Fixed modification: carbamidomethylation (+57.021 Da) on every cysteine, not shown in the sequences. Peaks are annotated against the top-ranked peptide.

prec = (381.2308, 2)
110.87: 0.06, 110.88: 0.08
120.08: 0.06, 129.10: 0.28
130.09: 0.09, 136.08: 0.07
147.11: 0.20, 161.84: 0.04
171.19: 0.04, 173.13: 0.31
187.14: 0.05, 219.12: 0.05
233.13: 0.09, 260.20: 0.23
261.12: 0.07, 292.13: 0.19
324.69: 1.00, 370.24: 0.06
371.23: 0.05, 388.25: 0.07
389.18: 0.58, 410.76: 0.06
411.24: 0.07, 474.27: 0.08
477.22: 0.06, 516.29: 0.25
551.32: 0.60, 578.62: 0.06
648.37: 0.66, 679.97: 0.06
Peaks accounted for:
147.11: y1
260.20: y2
388.25: y3
551.32: y4
648.37: y5
324.69: y5++
129.10: y1-H2O
130.09: y1-NH3
370.24: y3-H2O
371.23: y3-NH3
233.13: internal-PY-CO
261.12: internal-PY
292.13: internal-YQ
389.18: internal-PYQ
136.08: imm. Y
Leading candidate: LPYQIK (50%); or LPYQLK (50%)
The I/L forms fit the peaks equally well.
Measured neutral mass: 760.447 Da

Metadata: The specimen is from Homo sapiens. The protein sample was treated with trypsin for digestion. These are HCD spectra.